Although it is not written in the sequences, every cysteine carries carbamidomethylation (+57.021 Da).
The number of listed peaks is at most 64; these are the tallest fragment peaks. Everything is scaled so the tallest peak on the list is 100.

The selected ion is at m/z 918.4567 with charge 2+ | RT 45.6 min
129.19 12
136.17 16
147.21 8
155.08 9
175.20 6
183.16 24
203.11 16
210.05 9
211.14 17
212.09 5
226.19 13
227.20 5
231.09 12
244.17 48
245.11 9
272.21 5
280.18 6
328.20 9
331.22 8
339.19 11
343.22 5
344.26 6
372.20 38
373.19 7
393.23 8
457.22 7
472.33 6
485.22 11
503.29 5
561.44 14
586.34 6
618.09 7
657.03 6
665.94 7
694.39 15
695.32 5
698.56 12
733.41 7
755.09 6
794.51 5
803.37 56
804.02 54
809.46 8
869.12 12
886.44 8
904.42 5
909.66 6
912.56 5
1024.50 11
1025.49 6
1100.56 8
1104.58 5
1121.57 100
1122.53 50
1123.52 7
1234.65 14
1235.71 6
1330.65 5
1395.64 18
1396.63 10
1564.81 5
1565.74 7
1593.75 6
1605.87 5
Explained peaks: -
Best hit: none found
Neutral mass: 1834.899 Da

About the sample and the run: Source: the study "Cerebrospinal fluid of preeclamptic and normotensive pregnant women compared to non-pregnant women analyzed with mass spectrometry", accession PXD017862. In terms of species, the sample is from Homo sapiens. Conditions of this sample: material: cerebrospinal fluid. Enzyme used for proteolysis: trypsin. Peptides were fragmented with HCD and the spectra were recorded on Orbitrap Fusion Lumos. MS2 resolution: low (0.5 m/z tolerance).